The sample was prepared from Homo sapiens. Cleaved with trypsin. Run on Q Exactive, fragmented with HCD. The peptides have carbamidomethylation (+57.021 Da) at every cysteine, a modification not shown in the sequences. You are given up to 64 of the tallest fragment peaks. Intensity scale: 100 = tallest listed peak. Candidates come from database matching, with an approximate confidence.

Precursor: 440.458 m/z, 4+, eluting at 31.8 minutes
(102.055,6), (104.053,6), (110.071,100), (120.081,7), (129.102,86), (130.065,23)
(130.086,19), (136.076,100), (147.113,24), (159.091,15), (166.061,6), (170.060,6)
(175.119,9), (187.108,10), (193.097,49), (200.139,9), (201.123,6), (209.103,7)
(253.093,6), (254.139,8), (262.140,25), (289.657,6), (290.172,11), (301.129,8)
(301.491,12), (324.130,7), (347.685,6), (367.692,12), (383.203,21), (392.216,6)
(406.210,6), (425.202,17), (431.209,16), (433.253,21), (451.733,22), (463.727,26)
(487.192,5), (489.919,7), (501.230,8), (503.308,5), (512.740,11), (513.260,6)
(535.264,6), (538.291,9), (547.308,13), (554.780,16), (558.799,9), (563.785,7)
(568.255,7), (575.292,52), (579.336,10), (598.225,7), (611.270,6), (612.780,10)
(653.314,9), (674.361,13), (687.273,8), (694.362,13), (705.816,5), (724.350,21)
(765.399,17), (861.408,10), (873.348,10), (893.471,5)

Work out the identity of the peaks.
102.055 = imm(E); 110.071 = imm(H); 129.102 = y1-H2O; 130.086 = y1-NH3; 136.076 = imm(Y); 147.113 = y1; 159.091 = imm(W); 193.097 = a2; 209.103 = internal-HA; 262.140 = y2; 301.129 = internal-YH; 324.130 = internal-HAD; 425.202 = y3; 431.209 = y7 2+; 487.192 = internal-YHAD; 512.740 = y8 2+; 535.264 = b4; 538.291 = y4; 568.255 = y9-H2O 2+; 611.270 = b10 2+; 612.780 = y10 2+; 653.314 = y5; 705.816 = y11 2+; 724.350 = y6; 861.408 = y7

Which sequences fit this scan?
GYKWAEYHADIYDK (99%)